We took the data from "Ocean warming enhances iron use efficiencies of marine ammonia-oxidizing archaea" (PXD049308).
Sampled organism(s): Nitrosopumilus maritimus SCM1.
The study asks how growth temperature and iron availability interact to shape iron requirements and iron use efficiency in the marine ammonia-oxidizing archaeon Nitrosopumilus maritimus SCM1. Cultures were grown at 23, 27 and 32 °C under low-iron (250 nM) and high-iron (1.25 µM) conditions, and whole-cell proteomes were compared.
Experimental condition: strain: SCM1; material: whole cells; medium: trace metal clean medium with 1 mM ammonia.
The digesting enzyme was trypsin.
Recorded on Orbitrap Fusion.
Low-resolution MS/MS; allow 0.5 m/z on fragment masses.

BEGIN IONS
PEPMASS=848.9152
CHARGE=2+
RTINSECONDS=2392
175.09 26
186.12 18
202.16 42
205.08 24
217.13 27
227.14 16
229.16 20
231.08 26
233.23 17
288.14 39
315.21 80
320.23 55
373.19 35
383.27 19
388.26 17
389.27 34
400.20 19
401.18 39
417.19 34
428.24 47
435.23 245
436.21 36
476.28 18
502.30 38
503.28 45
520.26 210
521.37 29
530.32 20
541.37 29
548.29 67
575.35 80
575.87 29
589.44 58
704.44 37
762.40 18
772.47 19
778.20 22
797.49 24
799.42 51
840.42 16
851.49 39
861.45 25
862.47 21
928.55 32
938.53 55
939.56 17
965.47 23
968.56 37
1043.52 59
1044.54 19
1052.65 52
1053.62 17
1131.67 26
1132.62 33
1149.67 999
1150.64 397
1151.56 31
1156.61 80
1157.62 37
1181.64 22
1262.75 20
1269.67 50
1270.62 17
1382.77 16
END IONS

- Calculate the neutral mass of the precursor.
  Neutral mass = 2 × (m/z − 1.00728) = 1695.816 Da.

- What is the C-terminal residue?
  The residue is arginine (R).

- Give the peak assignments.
  y1 = 175.09, b2 = 205.08, y2 = 288.14, b3 = 320.23, y3 = 389.27, b4-18 = 417.19, b4 = 435.23, b4 M+1 = 436.21, a5 = 520.26, b5-18 = 530.32, b5 = 548.29, y10(2+) = 575.35, y5 = 589.44, y6 = 704.44, y7 = 851.49, y8 = 938.53, y8 M+1 = 939.56, a9 = 965.47, y9 = 1052.65, y9 M+1 = 1053.62, y10-18 = 1131.67, y10-17 = 1132.62, y10 = 1149.67, y10 M+1 = 1150.64

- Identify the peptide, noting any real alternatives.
  #1 FGDDIPNSFDLSTLR | 99%

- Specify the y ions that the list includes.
  y1, y2, y3, y5, y6, y7, y8, y9 and y10.

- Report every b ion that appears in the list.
  b2, b3, b4 and b5.

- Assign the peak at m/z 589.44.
  m/z 589.44 is labelled y5, which refers to the last 5 residues (LSTLR), charge 1+.

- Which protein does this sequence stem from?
  Acetate--CoA ligase (Nmar_0701, A9A4A8), residues 348 to 362.